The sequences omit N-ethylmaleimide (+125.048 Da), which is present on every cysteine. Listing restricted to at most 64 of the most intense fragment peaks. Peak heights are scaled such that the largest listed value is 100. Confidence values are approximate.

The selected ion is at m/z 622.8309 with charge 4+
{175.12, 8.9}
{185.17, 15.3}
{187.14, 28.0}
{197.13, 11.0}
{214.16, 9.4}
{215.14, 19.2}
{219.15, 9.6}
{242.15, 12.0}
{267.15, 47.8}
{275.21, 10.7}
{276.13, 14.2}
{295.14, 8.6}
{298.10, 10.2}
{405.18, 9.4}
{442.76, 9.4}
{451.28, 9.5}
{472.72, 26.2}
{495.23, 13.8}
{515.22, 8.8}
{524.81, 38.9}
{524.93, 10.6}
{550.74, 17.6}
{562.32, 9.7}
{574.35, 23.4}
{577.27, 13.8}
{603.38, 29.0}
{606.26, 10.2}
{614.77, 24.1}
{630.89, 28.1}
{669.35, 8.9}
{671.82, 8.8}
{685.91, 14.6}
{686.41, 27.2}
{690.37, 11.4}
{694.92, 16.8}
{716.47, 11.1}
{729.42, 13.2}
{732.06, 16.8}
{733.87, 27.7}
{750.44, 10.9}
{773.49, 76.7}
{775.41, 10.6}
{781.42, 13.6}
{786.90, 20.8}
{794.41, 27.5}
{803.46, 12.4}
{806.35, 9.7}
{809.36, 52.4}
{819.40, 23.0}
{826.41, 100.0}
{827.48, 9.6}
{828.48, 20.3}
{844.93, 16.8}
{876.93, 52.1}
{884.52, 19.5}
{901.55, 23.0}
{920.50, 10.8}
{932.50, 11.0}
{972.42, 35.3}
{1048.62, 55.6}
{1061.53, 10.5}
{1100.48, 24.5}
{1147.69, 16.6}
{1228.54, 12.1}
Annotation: 214.16 QL-28 internal | 242.15 QL internal | 267.15 a2 | 275.21 y2 | 276.13 FQ internal | 295.14 b2 | 405.18 b6^2 | 442.76 y8-17^2 | 451.28 y8^2 | 515.22 NRED internal | 524.81 y9^2 | 550.74 b8^2 | 574.35 y10^2 | 603.38 y5 | 606.26 b9-17^2 | 614.77 b9^2 | 630.89 y11^2 | 685.91 y12-18^2 | 686.41 y12-17^2 | 694.92 y12^2 | 716.47 y6 | 732.06 y18^3 | 750.44 y13-17^2 | 773.49 y7 | 809.36 b6 | 884.52 y8-17 | 901.55 y8 | 972.42 b7 | 1048.62 y9 | 1100.48 b8 | 1147.69 y10 | 1228.54 b9
Interpretation: FFNREDYQQLVFQGLSQLKK - firm
Modifications: none | Monoisotopic mass: 2487.2910 Da | Intensity explained: 55% | Organism: Drosophila melanogaster

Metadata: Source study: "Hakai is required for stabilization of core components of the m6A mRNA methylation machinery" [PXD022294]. Species: Drosophila melanogaster. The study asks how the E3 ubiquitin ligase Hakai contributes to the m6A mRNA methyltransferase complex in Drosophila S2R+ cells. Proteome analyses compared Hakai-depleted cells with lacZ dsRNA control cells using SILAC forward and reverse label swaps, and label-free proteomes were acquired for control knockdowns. Proteins were cut into peptides with trypsin. The fragmentation method was HCD, and the measurements were made on Q Exactive Plus.